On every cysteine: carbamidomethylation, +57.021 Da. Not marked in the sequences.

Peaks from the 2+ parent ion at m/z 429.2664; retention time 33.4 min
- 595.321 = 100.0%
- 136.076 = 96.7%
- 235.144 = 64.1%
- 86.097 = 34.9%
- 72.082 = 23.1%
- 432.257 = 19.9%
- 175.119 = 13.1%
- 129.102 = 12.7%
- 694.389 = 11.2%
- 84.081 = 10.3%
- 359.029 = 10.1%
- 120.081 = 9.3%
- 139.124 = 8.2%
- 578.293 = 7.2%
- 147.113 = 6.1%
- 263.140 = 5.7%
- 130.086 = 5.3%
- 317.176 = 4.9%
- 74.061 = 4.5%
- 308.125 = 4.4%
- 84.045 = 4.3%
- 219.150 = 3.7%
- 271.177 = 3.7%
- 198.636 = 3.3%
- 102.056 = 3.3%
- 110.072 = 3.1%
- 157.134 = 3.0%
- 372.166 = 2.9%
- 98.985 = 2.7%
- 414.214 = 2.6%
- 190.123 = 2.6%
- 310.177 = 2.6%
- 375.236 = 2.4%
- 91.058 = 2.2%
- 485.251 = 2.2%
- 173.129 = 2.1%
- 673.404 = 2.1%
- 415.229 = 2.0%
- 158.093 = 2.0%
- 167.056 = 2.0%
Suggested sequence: LAYHLLK (80%) or LAYHILK (10%)
Mass alone cannot separate the I and L versions.
Identified fragments for the first candidate: 147.113: y1; 673.404: y5; 485.251: b4; 129.102: y1-H2O; 130.086: y1-NH3; 157.134: a2; 372.166: int. AYH; 414.214: int. YHL; 84.081: K-NH3 immonium; 86.097: L/I immonium; 110.072: H immonium; 136.076: Y immonium
Probable co-eluting peptide: YVYGSLR [z=2] - 175.119: y1; 263.140: b2; 375.236: y3; 432.257: y4; 595.321: y5; 694.389: y6

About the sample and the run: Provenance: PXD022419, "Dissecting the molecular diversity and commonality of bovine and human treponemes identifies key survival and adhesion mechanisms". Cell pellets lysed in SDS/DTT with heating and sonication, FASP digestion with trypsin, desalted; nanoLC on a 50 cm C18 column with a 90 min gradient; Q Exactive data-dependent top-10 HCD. Recorded for this sample: organism: Treponema phagedenis; material: cell pellet. Digest: trypsin. Source instrument: Q Exactive.